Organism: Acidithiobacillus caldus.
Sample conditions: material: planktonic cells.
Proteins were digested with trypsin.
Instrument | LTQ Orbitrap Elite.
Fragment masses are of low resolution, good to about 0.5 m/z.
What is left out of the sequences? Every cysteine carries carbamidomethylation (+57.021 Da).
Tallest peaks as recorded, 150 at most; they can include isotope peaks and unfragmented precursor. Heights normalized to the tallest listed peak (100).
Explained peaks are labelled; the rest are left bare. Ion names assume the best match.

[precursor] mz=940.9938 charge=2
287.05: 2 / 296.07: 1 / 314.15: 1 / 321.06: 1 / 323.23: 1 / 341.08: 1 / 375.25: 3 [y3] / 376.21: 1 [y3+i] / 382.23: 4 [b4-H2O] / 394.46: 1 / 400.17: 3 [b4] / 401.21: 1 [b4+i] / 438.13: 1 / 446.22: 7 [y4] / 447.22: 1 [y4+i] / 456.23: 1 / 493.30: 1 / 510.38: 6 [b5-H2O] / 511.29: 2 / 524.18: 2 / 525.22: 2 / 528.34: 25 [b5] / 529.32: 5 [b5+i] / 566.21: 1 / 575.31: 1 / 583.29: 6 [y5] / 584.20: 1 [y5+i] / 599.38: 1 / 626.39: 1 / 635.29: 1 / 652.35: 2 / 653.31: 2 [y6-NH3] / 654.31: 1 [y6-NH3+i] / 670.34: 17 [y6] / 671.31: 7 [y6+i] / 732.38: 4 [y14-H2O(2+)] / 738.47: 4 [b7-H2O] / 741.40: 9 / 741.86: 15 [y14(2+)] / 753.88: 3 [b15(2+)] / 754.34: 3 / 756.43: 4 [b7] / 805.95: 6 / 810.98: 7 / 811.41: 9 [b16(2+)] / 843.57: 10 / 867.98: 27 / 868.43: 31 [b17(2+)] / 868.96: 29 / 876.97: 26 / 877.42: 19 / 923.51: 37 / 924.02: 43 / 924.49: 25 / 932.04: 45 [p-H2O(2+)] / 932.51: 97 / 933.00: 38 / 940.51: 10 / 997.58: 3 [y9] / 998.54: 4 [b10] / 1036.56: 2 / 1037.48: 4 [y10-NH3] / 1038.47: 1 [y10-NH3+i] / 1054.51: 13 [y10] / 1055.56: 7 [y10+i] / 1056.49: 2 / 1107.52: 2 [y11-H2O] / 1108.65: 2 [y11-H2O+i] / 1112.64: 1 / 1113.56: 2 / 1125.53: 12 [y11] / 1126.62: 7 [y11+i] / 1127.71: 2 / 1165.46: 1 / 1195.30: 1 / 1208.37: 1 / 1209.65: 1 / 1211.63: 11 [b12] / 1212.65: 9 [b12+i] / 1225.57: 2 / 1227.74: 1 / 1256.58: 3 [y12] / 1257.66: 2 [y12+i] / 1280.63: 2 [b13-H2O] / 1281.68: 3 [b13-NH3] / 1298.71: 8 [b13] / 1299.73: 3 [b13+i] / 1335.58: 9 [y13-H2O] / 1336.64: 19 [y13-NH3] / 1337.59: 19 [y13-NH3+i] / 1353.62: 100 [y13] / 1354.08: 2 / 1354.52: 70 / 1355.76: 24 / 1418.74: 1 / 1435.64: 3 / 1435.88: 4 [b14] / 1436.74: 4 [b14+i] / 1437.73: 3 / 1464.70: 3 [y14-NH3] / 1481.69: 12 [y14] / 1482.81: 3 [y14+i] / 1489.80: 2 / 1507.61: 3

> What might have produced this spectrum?
1) ITGKKPMAGNNVSHANNK - near certain

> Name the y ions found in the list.
y3, y4, y5, y6, y9, y10, y11, y12, y13 and y14.